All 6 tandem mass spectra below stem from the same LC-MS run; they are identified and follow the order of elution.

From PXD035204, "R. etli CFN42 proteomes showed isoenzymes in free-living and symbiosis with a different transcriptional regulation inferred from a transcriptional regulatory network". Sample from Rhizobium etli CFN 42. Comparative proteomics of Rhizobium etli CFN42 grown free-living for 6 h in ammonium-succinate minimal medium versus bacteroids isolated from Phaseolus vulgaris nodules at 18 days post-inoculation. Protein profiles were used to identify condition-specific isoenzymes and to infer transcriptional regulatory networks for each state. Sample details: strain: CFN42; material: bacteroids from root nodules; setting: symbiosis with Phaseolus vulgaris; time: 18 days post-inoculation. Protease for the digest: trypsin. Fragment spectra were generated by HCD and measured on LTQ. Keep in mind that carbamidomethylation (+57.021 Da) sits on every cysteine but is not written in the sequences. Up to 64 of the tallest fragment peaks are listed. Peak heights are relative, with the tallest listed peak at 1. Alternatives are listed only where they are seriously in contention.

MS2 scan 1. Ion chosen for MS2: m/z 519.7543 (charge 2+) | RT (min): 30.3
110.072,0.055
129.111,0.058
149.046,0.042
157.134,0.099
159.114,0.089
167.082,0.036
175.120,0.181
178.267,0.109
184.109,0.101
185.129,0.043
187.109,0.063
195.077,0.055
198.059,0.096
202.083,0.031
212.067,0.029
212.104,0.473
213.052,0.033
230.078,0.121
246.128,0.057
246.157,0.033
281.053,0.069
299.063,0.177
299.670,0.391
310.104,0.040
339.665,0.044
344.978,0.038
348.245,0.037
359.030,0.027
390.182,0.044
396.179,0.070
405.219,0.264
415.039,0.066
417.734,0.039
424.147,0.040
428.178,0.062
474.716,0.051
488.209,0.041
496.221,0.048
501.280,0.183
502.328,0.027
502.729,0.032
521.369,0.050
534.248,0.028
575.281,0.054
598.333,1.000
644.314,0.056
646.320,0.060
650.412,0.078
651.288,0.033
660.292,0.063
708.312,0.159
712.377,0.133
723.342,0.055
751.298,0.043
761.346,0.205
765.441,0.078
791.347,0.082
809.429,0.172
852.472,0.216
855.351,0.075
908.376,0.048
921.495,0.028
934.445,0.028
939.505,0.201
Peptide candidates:
* DNPNPPASAR | 99%
PTMs: none
Molecular formula: C42H67N15O16
Calculated mass: 1037.4890 Da
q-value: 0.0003
Precursor neutral mass: 1037.494 Da
Identified fragments:
110.072,0.055 = n/a
129.111,0.058 = n/a
149.046,0.042 = n/a
157.134,0.099 = n/a
159.114,0.089 = n/a
167.082,0.036 = n/a
175.120,0.181 = y1
178.267,0.109 = n/a
184.109,0.101 = int(NP-CO)
185.129,0.043 = n/a
187.109,0.063 = n/a
195.077,0.055 = n/a
198.059,0.096 = n/a
202.083,0.031 = a2
212.067,0.029 = b2-H2O
212.104,0.473 = int(NP)
213.052,0.033 = b2-NH3
230.078,0.121 = b2
246.128,0.057 = n/a
246.157,0.033 = y2
281.053,0.069 = n/a
299.063,0.177 = n/a
299.670,0.391 = y6++
310.104,0.040 = b3-NH3
339.665,0.044 = n/a
344.978,0.038 = n/a
348.245,0.037 = n/a
359.030,0.027 = n/a
390.182,0.044 = n/a
396.179,0.070 = n/a
405.219,0.264 = y8++
415.039,0.066 = n/a
417.734,0.039 = n/a
424.147,0.040 = b4-NH3
428.178,0.062 = n/a
474.716,0.051 = n/a
488.209,0.041 = n/a
496.221,0.048 = n/a
501.280,0.183 = y5
502.328,0.027 = n/a
502.729,0.032 = n/a
521.369,0.050 = n/a
534.248,0.028 = n/a
575.281,0.054 = n/a
598.333,1.000 = y6
644.314,0.056 = n/a
646.320,0.060 = n/a
650.412,0.078 = n/a
651.288,0.033 = n/a
660.292,0.063 = n/a
708.312,0.159 = n/a
712.377,0.133 = y7
723.342,0.055 = n/a
751.298,0.043 = n/a
761.346,0.205 = n/a
765.441,0.078 = n/a
791.347,0.082 = n/a
809.429,0.172 = y8
852.472,0.216 = n/a
855.351,0.075 = n/a
908.376,0.048 = n/a
921.495,0.028 = n/a
934.445,0.028 = n/a
939.505,0.201 = n/a
Looks chimeric with: MM[+15.9949]DAAEAER/2 at m/z 520.21, with y5 at 575.281, y6 at 646.320, y7 at 761.346, y8 at 908.376

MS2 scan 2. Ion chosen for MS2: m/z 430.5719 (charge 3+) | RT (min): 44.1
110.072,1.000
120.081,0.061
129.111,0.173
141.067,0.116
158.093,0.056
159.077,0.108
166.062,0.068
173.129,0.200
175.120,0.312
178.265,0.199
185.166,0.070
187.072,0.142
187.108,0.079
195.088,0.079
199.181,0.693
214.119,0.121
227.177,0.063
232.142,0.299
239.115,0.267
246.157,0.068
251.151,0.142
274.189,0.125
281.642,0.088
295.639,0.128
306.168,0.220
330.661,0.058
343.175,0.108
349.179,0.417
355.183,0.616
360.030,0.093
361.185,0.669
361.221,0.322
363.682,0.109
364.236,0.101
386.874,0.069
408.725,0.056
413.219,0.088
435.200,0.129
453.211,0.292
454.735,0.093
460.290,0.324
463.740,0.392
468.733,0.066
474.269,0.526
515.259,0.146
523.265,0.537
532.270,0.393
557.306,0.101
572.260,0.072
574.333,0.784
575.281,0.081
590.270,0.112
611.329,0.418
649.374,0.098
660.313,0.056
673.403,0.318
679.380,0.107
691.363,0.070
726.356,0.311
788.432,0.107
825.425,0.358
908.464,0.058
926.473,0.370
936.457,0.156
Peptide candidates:
* LIHTVDHIEGR | 99%
PTMs: none
Molecular formula: C56H92N18O17
Calculated mass: 1288.6888 Da
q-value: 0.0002
Precursor neutral mass: 1288.694 Da
Identified fragments:
110.072,1.000 = H immonium
120.081,0.061 = n/a
129.111,0.173 = n/a
141.067,0.116 = n/a
158.093,0.056 = y1-NH3
159.077,0.108 = n/a
166.062,0.068 = n/a
173.129,0.200 = n/a
175.120,0.312 = y1
178.265,0.199 = n/a
185.166,0.070 = n/a
187.072,0.142 = n/a
187.108,0.079 = n/a
195.088,0.079 = n/a
199.181,0.693 = a2
214.119,0.121 = n/a
227.177,0.063 = b2
232.142,0.299 = y2
239.115,0.267 = int(HT)
246.157,0.068 = n/a
251.151,0.142 = int(IH)
274.189,0.125 = n/a
281.642,0.088 = n/a
295.639,0.128 = n/a
306.168,0.220 = y5++
330.661,0.058 = n/a
343.175,0.108 = y3-H2O
349.179,0.417 = n/a
355.183,0.616 = y9+++
360.030,0.093 = n/a
361.185,0.669 = y3
361.221,0.322 = n/a
363.682,0.109 = y6++
364.236,0.101 = b3
386.874,0.069 = n/a
408.725,0.056 = b7++
413.219,0.088 = y7++
435.200,0.129 = n/a
453.211,0.292 = int(HTVD)
454.735,0.093 = y8-H2O++
460.290,0.324 = n/a
463.740,0.392 = y8++
468.733,0.066 = n/a
474.269,0.526 = y4
515.259,0.146 = n/a
523.265,0.537 = y9-H2O++
532.270,0.393 = y9++
557.306,0.101 = n/a
572.260,0.072 = n/a
574.333,0.784 = n/a
575.281,0.081 = n/a
590.270,0.112 = n/a
611.329,0.418 = y5
649.374,0.098 = n/a
660.313,0.056 = n/a
673.403,0.318 = n/a
679.380,0.107 = b6
691.363,0.070 = n/a
726.356,0.311 = y6
788.432,0.107 = n/a
825.425,0.358 = y7
908.464,0.058 = y8-H2O
926.473,0.370 = y8
936.457,0.156 = n/a
Looks chimeric with: ADVNVSVR/2 at m/z 430.24, with b2 at 187.072, y2 at 274.189, y3 at 361.221, y4 at 460.290, y5 at 574.333, y6 at 673.403, y7 at 788.432

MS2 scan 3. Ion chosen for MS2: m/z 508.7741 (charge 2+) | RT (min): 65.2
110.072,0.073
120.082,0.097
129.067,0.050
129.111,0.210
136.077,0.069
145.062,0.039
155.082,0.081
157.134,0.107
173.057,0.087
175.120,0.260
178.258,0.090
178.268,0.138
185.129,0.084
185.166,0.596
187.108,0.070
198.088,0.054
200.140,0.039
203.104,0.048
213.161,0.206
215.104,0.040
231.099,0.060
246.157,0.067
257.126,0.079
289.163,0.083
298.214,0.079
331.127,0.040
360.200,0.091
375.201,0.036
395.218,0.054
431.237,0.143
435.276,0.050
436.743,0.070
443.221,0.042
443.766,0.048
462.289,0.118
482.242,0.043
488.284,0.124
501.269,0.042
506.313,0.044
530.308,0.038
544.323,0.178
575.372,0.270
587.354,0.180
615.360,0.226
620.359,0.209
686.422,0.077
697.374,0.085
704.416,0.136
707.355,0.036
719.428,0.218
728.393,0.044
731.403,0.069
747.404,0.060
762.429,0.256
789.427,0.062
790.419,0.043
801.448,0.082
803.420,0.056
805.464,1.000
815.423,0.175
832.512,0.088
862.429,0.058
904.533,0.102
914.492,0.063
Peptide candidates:
* GSADVVLEAR | 90%
PTMs: none
Molecular formula: C42H73N13O16
Calculated mass: 1015.5298 Da
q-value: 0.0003
Precursor neutral mass: 1015.534 Da
Identified fragments:
110.072,0.073 = n/a
120.082,0.097 = n/a
129.067,0.050 = n/a
129.111,0.210 = n/a
136.077,0.069 = n/a
145.062,0.039 = b2
155.082,0.081 = n/a
157.134,0.107 = n/a
173.057,0.087 = n/a
175.120,0.260 = y1
178.258,0.090 = n/a
178.268,0.138 = n/a
185.129,0.084 = n/a
185.166,0.596 = n/a
187.108,0.070 = n/a
198.088,0.054 = b3-H2O
200.140,0.039 = n/a
203.104,0.048 = n/a
213.161,0.206 = n/a
215.104,0.040 = n/a
231.099,0.060 = n/a
246.157,0.067 = y2
257.126,0.079 = n/a
289.163,0.083 = n/a
298.214,0.079 = n/a
331.127,0.040 = b4
360.200,0.091 = n/a
375.201,0.036 = y3
395.218,0.054 = n/a
431.237,0.143 = n/a
435.276,0.050 = n/a
436.743,0.070 = y8++
443.221,0.042 = n/a
443.766,0.048 = n/a
462.289,0.118 = n/a
482.242,0.043 = n/a
488.284,0.124 = y4
501.269,0.042 = n/a
506.313,0.044 = n/a
530.308,0.038 = n/a
544.323,0.178 = n/a
575.372,0.270 = n/a
587.354,0.180 = y5
615.360,0.226 = n/a
620.359,0.209 = n/a
686.422,0.077 = y6
697.374,0.085 = n/a
704.416,0.136 = n/a
707.355,0.036 = n/a
719.428,0.218 = n/a
728.393,0.044 = n/a
731.403,0.069 = n/a
747.404,0.060 = n/a
762.429,0.256 = n/a
789.427,0.062 = n/a
790.419,0.043 = n/a
801.448,0.082 = y7
803.420,0.056 = n/a
805.464,1.000 = n/a
815.423,0.175 = n/a
832.512,0.088 = n/a
862.429,0.058 = n/a
904.533,0.102 = n/a
914.492,0.063 = n/a

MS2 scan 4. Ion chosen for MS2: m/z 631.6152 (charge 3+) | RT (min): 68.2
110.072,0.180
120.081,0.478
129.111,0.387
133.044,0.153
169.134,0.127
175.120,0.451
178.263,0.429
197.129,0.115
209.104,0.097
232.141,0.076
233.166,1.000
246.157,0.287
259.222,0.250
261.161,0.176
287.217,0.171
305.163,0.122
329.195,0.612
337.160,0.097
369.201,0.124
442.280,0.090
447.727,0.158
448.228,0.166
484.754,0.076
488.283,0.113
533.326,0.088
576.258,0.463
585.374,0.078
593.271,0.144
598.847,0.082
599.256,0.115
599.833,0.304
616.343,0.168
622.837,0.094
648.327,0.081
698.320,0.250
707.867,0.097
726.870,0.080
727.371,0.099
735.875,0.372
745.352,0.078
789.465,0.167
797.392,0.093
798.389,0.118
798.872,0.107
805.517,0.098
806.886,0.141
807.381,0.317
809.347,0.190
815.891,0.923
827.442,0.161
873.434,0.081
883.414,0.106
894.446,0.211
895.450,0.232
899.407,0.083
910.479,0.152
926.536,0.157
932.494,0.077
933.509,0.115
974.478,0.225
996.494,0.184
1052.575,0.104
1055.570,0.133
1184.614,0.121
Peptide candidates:
* HFGYAPPEGQSEAEM[+15.9949]AR | 90%
PTMs: oxidation on M15
Molecular formula: C81H117N23O28S
Calculated mass: 1891.8159 Da
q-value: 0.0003
Precursor neutral mass: 1891.824 Da
Identified fragments:
110.072,0.180 = H immonium
120.081,0.478 = F immonium
129.111,0.387 = n/a
133.044,0.153 = n/a
169.134,0.127 = n/a
175.120,0.451 = y1
178.263,0.429 = n/a
197.129,0.115 = n/a
209.104,0.097 = n/a
232.141,0.076 = n/a
233.166,1.000 = n/a
246.157,0.287 = y2
259.222,0.250 = n/a
261.161,0.176 = n/a
287.217,0.171 = n/a
305.163,0.122 = n/a
329.195,0.612 = y3-CH4SO
337.160,0.097 = b6++
369.201,0.124 = n/a
442.280,0.090 = n/a
447.727,0.158 = n/a
448.228,0.166 = n/a
484.754,0.076 = n/a
488.283,0.113 = n/a
533.326,0.088 = n/a
576.258,0.463 = b5
585.374,0.078 = n/a
593.271,0.144 = y5
598.847,0.082 = n/a
599.256,0.115 = n/a
599.833,0.304 = n/a
616.343,0.168 = n/a
622.837,0.094 = n/a
648.327,0.081 = n/a
698.320,0.250 = n/a
707.867,0.097 = n/a
726.870,0.080 = n/a
727.371,0.099 = n/a
735.875,0.372 = n/a
745.352,0.078 = y7-CH4SO
789.465,0.167 = n/a
797.392,0.093 = n/a
798.389,0.118 = n/a
798.872,0.107 = n/a
805.517,0.098 = n/a
806.886,0.141 = n/a
807.381,0.317 = n/a
809.347,0.190 = y7
815.891,0.923 = n/a
827.442,0.161 = n/a
873.434,0.081 = n/a
883.414,0.106 = n/a
894.446,0.211 = n/a
895.450,0.232 = n/a
899.407,0.083 = b8
910.479,0.152 = n/a
926.536,0.157 = n/a
932.494,0.077 = n/a
933.509,0.115 = n/a
974.478,0.225 = n/a
996.494,0.184 = n/a
1052.575,0.104 = n/a
1055.570,0.133 = n/a
1184.614,0.121 = n/a

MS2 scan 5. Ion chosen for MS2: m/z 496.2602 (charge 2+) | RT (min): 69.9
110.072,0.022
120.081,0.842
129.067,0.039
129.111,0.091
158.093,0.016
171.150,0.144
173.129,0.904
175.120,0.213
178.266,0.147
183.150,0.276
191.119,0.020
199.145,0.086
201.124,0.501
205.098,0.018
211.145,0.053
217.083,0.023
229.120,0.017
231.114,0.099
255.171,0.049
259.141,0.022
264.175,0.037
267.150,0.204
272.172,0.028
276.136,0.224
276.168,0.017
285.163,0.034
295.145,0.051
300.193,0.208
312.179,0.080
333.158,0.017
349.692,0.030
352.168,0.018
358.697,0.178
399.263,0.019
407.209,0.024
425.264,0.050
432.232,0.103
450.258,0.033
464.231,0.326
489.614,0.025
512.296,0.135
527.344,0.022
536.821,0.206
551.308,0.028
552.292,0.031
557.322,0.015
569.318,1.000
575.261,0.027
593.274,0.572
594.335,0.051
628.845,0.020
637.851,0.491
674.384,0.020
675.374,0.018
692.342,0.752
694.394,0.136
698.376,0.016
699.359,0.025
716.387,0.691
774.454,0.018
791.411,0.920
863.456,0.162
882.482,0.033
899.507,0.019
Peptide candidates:
* GAFFGSLHR | 99%
PTMs: none
Molecular formula: C46H66N14O11
Calculated mass: 990.5035 Da
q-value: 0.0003
Precursor neutral mass: 990.506 Da
Identified fragments:
110.072,0.022 = H immonium
120.081,0.842 = F immonium
129.067,0.039 = b2
129.111,0.091 = n/a
158.093,0.016 = y1-NH3
171.150,0.144 = n/a
173.129,0.904 = n/a
175.120,0.213 = y1
178.266,0.147 = n/a
183.150,0.276 = n/a
191.119,0.020 = n/a
199.145,0.086 = n/a
201.124,0.501 = n/a
205.098,0.018 = n/a
211.145,0.053 = n/a
217.083,0.023 = n/a
229.120,0.017 = n/a
231.114,0.099 = n/a
255.171,0.049 = n/a
259.141,0.022 = n/a
264.175,0.037 = n/a
267.150,0.204 = n/a
272.172,0.028 = n/a
276.136,0.224 = b3
276.168,0.017 = n/a
285.163,0.034 = y5++
295.145,0.051 = n/a
300.193,0.208 = n/a
312.179,0.080 = y2
333.158,0.017 = n/a
349.692,0.030 = y6-H2O++
352.168,0.018 = int(FFG)
358.697,0.178 = y6++
399.263,0.019 = n/a
407.209,0.024 = n/a
425.264,0.050 = y3
432.232,0.103 = y7++
450.258,0.033 = n/a
464.231,0.326 = n/a
489.614,0.025 = n/a
512.296,0.135 = y4
527.344,0.022 = n/a
536.821,0.206 = n/a
551.308,0.028 = y5-H2O
552.292,0.031 = y5-NH3
557.322,0.015 = n/a
569.318,1.000 = y5
575.261,0.027 = n/a
593.274,0.572 = n/a
594.335,0.051 = n/a
628.845,0.020 = n/a
637.851,0.491 = n/a
674.384,0.020 = n/a
675.374,0.018 = n/a
692.342,0.752 = n/a
694.394,0.136 = n/a
698.376,0.016 = y6-H2O
699.359,0.025 = y6-NH3
716.387,0.691 = y6
774.454,0.018 = n/a
791.411,0.920 = n/a
863.456,0.162 = y7
882.482,0.033 = n/a
899.507,0.019 = n/a
Looks chimeric with: SIVVEGMTR/2 at m/z 496.27, with b2 at 201.124, y2 at 276.168, b3 at 300.193, b4 at 399.263, y3 at 407.209, y4 at 464.231, y5 at 593.274, y6 at 692.342, y7 at 791.411

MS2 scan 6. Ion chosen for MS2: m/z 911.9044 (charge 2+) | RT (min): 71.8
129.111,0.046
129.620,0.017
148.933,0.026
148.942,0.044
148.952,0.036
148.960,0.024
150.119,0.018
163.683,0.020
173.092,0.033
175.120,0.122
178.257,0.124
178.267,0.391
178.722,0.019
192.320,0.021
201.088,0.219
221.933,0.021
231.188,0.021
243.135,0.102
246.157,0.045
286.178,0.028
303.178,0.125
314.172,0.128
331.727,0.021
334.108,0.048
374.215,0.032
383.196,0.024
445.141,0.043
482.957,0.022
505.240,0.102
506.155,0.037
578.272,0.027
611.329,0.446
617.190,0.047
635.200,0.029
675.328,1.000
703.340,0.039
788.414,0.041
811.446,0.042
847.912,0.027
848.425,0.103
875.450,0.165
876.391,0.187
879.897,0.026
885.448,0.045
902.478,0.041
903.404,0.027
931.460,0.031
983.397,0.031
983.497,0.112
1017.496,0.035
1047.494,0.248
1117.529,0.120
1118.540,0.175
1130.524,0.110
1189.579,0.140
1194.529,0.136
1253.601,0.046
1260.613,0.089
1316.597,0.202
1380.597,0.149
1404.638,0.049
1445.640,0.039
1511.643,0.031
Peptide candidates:
* AEIEGEM[+15.9949]GDSLPGM[+15.9949]QAR | 99%
PTMs: oxidation on M7 and oxidation on M14
Molecular formula: C72H119N21O30S2
Calculated mass: 1821.7873 Da
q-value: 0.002
Precursor neutral mass: 1821.794 Da
Identified fragments:
129.111,0.046 = n/a
129.620,0.017 = n/a
148.933,0.026 = n/a
148.942,0.044 = n/a
148.952,0.036 = n/a
148.960,0.024 = n/a
150.119,0.018 = n/a
163.683,0.020 = n/a
173.092,0.033 = a2
175.120,0.122 = y1
178.257,0.124 = n/a
178.267,0.391 = n/a
178.722,0.019 = n/a
192.320,0.021 = n/a
201.088,0.219 = b2
221.933,0.021 = n/a
231.188,0.021 = n/a
243.135,0.102 = int(EI)
246.157,0.045 = y2
286.178,0.028 = a3
303.178,0.125 = n/a
314.172,0.128 = b3
331.727,0.021 = n/a
334.108,0.048 = int(GEM[+15.9949])
374.215,0.032 = y3
383.196,0.024 = n/a
445.141,0.043 = n/a
482.957,0.022 = n/a
505.240,0.102 = n/a
506.155,0.037 = n/a
578.272,0.027 = y5
611.329,0.446 = y6-CH4SO
617.190,0.047 = n/a
635.200,0.029 = n/a
675.328,1.000 = y6
703.340,0.039 = n/a
788.414,0.041 = y7
811.446,0.042 = y8-CH4SO
847.912,0.027 = n/a
848.425,0.103 = n/a
875.450,0.165 = y8
876.391,0.187 = y16++
879.897,0.026 = n/a
885.448,0.045 = n/a
902.478,0.041 = n/a
903.404,0.027 = n/a
931.460,0.031 = n/a
983.397,0.031 = n/a
983.497,0.112 = y10-CH4SO
1017.496,0.035 = n/a
1047.494,0.248 = y10
1117.529,0.120 = n/a
1118.540,0.175 = n/a
1130.524,0.110 = y11-CH4SO
1189.579,0.140 = n/a
1194.529,0.136 = y11
1253.601,0.046 = n/a
1260.613,0.089 = n/a
1316.597,0.202 = y13-CH4SO
1380.597,0.149 = y13
1404.638,0.049 = n/a
1445.640,0.039 = y14-CH4SO
1511.643,0.031 = n/a